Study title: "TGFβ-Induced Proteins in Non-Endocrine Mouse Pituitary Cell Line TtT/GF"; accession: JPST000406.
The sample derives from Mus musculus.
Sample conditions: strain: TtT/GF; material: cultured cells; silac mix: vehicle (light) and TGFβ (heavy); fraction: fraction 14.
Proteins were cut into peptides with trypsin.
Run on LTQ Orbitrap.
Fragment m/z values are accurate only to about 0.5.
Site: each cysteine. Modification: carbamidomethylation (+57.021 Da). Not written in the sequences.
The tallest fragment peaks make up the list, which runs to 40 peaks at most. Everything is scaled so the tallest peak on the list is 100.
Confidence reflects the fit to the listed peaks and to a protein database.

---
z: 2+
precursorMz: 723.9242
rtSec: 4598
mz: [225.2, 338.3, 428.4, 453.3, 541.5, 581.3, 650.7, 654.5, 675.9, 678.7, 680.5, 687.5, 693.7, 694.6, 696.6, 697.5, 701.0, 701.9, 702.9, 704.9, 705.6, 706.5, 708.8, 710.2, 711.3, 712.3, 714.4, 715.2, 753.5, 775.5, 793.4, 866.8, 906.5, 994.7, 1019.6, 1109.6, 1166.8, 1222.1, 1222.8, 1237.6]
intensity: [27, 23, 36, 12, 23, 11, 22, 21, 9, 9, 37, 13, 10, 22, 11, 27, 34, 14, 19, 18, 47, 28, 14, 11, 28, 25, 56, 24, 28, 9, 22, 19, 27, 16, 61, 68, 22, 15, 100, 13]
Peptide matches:
1. SHIDQLVLIFAGK[Label:13C(6)] | 0.99
Modified residues: a heavy SILAC label on K13
Elemental formula: C61[13C]6H109N17O18
Monoisotopic mass: 1445.8338 Da
Share of listed intensity explained: 58%
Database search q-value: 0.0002
Protein match: Ubiquilin-1 (Ubqln1, Q8R317)
Measured neutral mass: 1445.834 Da
Order not shown by the fragments: G12-K13
What each peak is: b2 225.2, b3 338.3, y4 428.4, b4 453.3, y5 541.5, b5 581.3, y6 654.5, y12(2+) 680.5, b6 694.6, y7 753.5, b7-18 775.5, b7 793.4, y8 866.8, b8 906.5, y9 994.7, b9 1019.6, y10 1109.6, b10 1166.8, y11 1222.8, b11 1237.6